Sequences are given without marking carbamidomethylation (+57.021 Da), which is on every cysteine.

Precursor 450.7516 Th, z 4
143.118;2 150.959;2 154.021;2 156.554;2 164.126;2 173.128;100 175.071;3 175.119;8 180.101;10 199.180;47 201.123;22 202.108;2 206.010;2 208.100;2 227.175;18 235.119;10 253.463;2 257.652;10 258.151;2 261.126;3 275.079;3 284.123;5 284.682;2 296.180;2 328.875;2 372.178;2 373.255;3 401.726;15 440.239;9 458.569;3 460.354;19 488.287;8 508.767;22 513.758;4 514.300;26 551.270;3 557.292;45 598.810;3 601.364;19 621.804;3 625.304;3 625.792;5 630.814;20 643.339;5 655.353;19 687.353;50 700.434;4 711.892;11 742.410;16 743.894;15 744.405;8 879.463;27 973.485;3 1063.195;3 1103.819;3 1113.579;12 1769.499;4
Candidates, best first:
  SLIILM[Oxidation]PHHVEPLER [99%]
Modified residues: oxidation on M6 | Precursor mass error: +0.5 ppm | Explained intensity: 77% | From protein: Serpin H1 (SERPINH1, P50454) | Species: Homo sapiens | Measured neutral mass: 1798.977 Da | Stretches of unproven order: S1-L2, P12-E14
Interpreted peaks:
173.128,a2
175.119,y1
199.180,internal LI-CO
201.123,b2
227.175,internal LI
235.119,internal PH
257.652,y4²⁺
261.126,internal LM[Oxidation]
372.178,internal PHH
440.239,y7²⁺
458.569,y11³⁺
508.767,y8²⁺
514.300,y4
557.292,y9²⁺
598.810,y10-CH4SO²⁺
621.804,y10-H2O²⁺
630.814,y10²⁺
643.339,y5
655.353,y11-CH4SO²⁺
687.353,y11²⁺
711.892,y12-CH4SO²⁺
742.410,y6
743.894,y12²⁺
879.463,y7
1113.579,y9

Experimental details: Sample species: Homo sapiens. Experimental condition: strain: U2OS; material: whole cell lysate; method: SILAC (light vs heavy arginine), Q Exactive Top10 DDA. The technique used to fragment the peptides was HCD.